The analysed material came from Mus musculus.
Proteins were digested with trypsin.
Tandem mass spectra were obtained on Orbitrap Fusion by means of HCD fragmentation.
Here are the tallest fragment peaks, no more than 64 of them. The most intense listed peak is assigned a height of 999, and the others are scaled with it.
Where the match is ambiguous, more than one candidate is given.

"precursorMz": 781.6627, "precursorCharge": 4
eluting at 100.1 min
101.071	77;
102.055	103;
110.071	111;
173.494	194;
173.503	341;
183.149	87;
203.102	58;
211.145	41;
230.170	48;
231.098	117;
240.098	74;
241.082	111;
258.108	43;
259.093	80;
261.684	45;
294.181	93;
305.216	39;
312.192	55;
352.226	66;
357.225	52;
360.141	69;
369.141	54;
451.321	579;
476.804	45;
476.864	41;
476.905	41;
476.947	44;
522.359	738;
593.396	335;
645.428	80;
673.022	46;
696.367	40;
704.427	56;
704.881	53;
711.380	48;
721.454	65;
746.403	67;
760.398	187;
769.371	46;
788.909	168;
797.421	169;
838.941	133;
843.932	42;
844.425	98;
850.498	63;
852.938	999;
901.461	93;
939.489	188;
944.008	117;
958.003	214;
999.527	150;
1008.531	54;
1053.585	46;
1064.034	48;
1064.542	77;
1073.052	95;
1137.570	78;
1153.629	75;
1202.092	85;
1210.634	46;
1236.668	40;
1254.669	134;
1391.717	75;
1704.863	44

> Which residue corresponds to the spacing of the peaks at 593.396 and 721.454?
Delta = 128.058; match: glutamine (Q) (residue mass 128.059).

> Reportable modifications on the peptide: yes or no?
Yes. The peptide carries the following: a TMTpro tag on K25.

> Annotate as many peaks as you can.
852.938 b(15)^2, 522.359 y(2), 451.321 y(1), 593.396 y(3), 958.003 b(17)^2, 939.489 b(8), 760.398 b(13)^2, 788.909 b(14)^2, 999.527 b(18)-H2O^2, 1254.669 b(11), 231.098 TE internal, 110.071 imm(H), 241.082 EE-H2O internal, 102.055 imm(E), 844.425 b(22)^3, 1073.052 b(19)^2, 901.461 b(16)^2, 294.181 PIT-H2O internal, 183.149 PI-CO internal, 1202.092 b(21)^2, 259.093 EE internal, 1137.570 b(20)^2, 1064.542 b(19)-NH3^2, 101.071 imm(Q), 1391.717 b(12), 1153.629 b(10), 240.098 QE-H2O internal, 360.141 TEE internal, 721.454 y(4), 850.498 y(5), 203.102 TT internal, 704.427 y(4)-NH3, 312.192 PIT internal, 1008.531 b(18)^2, 357.225 b(3), 711.380 b(6), 261.684 y(2)^2, 1704.863 b(15), 258.108 QE internal, 843.932 b(15)-H2O^2, 211.145 PI internal, 1236.668 b(11)-H2O, 696.367 b(12)^2, 305.216 whole tag

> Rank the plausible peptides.
VTRPQELDLTTHQGQPITEEEQAAK[TMTpro]
Probability correct: 0.99
Alternatives: none

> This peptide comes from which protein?
Ras association (RalGDS/AF-6) and pleckstrin homology domains 1 (Raph1, F2Z3U3), residues 227 to 251.